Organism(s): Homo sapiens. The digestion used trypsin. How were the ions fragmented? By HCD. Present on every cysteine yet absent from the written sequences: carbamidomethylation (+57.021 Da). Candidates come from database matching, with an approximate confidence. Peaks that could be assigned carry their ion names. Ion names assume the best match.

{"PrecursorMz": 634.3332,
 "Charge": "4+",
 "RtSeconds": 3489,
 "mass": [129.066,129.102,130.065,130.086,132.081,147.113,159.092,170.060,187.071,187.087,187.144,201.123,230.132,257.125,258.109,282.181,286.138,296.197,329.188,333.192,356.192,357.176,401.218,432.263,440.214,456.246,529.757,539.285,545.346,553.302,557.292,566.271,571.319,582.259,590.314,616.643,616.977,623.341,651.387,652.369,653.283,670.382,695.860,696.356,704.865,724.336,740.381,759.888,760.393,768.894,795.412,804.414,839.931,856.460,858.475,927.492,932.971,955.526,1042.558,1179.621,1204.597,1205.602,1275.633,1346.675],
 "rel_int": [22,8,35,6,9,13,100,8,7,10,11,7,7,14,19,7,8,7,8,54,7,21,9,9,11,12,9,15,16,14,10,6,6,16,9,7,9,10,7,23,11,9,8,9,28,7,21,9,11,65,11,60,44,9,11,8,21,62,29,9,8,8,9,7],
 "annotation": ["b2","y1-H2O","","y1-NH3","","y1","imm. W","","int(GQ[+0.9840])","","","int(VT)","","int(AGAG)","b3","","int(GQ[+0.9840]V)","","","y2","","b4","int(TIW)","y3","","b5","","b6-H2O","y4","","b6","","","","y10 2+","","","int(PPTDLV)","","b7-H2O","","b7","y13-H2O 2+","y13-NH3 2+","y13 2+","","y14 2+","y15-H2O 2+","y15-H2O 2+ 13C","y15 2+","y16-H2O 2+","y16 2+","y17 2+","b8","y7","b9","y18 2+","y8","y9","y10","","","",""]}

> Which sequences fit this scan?
1) AGQ[+0.9840]VVTIWAAGAGATHSPPTDLVWK | almost certain

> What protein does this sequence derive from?
Prelamin-A/C (LMNA, P02545), residues 491 to 515.

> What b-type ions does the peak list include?
b2, b3, b4, b5, b6, b7, b8 and b9.

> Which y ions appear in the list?
y1, y2, y3, y4, y7, y8, y9, y10, y13, y14, y15, y16, y17 and y18.